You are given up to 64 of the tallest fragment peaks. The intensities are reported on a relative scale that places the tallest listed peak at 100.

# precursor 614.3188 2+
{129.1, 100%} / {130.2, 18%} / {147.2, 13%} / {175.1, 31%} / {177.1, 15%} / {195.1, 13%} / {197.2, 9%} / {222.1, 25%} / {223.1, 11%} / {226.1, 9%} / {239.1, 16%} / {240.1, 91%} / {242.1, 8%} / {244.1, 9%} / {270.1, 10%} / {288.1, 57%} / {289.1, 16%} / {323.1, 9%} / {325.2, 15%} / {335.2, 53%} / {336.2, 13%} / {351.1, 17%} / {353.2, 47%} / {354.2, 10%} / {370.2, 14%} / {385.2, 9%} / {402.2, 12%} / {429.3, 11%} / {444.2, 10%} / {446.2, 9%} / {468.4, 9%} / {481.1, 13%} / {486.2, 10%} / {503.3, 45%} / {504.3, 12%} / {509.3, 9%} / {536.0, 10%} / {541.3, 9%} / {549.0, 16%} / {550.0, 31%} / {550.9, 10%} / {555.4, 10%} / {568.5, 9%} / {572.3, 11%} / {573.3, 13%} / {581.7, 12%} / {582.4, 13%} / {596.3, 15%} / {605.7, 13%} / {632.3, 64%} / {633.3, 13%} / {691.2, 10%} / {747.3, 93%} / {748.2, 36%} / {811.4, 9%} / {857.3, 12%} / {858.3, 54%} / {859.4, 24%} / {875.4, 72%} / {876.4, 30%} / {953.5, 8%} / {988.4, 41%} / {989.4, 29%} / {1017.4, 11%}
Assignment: (-17.03)-QKLQDETNLR
Confidence: 99%
Could also be: none found
Elemental formula: C51H86N16O19; Calculated mass: 1226.6255 Da; Mass error: -2.0 ppm; From protein: Glial fibrillary acidic protein (Gfap, P47819); Protein positions: 151-160; Protein's organism: Rattus norvegicus; Precursor neutral mass: 1226.623 Da
Assigned peaks: y1+ 175.1, b2-H2O+ 222.1, b2+ 240.1, y2-H2O+ 270.1, y2+ 288.1, a3+ 325.2, b3-H2O+ 335.2, b3+ 353.2, b3+ isotope 354.2, y3+ 402.2, b4+ 481.1, y4+ 503.3, y4+ isotope 504.3, b5+ 596.3, y5+ 632.3, y5+ isotope 633.3, y6+ 747.3, y6+ isotope 748.2, y7-H2O+ 857.3, y7-NH3+ 858.3, y7-NH3+ isotope 859.4, y7+ 875.4, y7+ isotope 876.4, y8+ 988.4, y8+ isotope 989.4

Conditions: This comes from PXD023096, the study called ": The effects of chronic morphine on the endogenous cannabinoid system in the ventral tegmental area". The sample was obtained from Rattus norvegicus. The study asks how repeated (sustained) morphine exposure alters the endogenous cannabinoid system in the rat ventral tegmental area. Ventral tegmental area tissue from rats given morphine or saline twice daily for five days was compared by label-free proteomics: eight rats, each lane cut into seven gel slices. Recorded for this sample: strain: Sprague Dawley; material: ventral tegmental area tissue; extract: RIPA lysate, SDS-PAGE in-gel trypsin digest. Recorded on Orbitrap Fusion Lumos. Fragment tolerance: 0.5 m/z.